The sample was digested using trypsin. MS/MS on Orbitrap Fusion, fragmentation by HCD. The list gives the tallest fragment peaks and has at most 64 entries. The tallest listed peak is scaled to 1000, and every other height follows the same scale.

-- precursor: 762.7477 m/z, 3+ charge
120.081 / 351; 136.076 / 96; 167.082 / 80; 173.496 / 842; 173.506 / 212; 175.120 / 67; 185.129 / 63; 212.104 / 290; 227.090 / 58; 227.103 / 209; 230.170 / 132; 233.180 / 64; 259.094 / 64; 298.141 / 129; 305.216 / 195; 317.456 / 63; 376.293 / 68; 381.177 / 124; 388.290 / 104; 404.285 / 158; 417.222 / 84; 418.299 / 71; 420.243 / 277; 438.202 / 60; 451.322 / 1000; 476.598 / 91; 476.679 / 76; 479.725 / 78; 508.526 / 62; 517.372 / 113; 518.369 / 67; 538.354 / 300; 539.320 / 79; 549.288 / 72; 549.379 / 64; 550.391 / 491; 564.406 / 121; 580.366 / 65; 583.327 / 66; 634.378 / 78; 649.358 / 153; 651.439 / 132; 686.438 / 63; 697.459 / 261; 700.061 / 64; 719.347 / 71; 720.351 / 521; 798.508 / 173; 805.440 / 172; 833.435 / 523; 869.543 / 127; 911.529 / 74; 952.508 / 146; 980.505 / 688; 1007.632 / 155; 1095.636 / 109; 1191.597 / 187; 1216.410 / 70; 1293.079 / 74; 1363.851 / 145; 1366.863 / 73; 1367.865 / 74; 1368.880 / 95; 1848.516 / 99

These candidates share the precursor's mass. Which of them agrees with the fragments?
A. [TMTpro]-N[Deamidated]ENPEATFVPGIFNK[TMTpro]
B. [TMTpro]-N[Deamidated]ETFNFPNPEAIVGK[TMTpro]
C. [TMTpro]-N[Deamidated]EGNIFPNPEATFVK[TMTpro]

It's C: [TMTpro]-N[Deamidated]EGNIFPNPEATFVK[TMTpro]. b and y ions matched to peaks: 3 for A, 3 for B and 12 for C.

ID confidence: firm, 99%
Peaks accounted for:
451.322,y1
980.505,b6
833.435,b5
720.351,b4
550.391,y2
120.081,immonium F
212.104,int(PN)
420.243,b1
697.459,y3
227.103,int(PE)
305.216,whole tag
1191.597,b8
798.508,y4
805.440,a5
952.508,a6
298.141,int(PEA)
869.543,y5
1095.636,y7
539.320,y7-H2O^2
549.288,b2
438.202,int(PNPE)